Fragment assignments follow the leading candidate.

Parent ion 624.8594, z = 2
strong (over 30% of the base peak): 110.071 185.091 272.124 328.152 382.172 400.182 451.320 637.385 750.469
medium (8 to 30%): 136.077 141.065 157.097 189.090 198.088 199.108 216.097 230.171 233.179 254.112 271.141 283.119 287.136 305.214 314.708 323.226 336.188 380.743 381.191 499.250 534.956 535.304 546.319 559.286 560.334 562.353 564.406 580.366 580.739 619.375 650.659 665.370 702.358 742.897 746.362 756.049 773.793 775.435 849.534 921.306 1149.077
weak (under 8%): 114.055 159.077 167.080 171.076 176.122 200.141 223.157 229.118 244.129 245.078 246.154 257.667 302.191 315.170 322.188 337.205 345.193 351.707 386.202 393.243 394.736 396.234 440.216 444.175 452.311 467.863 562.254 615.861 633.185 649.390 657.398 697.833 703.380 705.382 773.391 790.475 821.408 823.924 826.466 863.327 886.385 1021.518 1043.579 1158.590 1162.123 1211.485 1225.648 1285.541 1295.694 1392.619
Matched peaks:
  451.320 y(1)
  580.366 y(2)
  637.385 y(3)
  750.469 y(4)
  849.534 y(5)
  114.055 b(1)
  185.091 b(2)
  272.124 b(3)
  400.182 b(4)
  499.250 b(5)
  562.353 y(2)-H2O
  619.375 y(3)-H2O
  167.080 b(2)-H2O
  254.112 b(3)-H2O
  382.172 b(4)-H2O
  157.097 a(2)
  244.129 a(3)
  615.861 precursor-H2O++
  141.065 AS-H2O internal
  159.077 AS internal
  198.088 SQ-H2O internal
  216.097 SQ internal
  287.136 ASQ internal
  386.202 ASQV internal
  305.214 cleaved tag
Peptide candidates:
  (+42.01)-AASQVLGEK(+304.21)	99%
Modified residues: acetylation on the N-terminus and a TMTpro tag on K9
Monoisotopic mass: 1247.7046 Da
Mass error: -0.3 ppm
Matched intensity: 51%
Protein: UbiA prenyltransferase domain-containing protein 1 (UBIAD1, Q9Y5Z9)

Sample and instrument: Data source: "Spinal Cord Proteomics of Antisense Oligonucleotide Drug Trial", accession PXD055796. Sample source (organism): Homo sapiens. Recorded for this sample: run type: fraction series; material: spinal cord tissue; extract: high-pH reversed-phase peptide fraction; fraction: 55. Cleavage enzyme: trypsin. Tandem mass spectra were obtained on Orbitrap Astral by means of HCD fragmentation.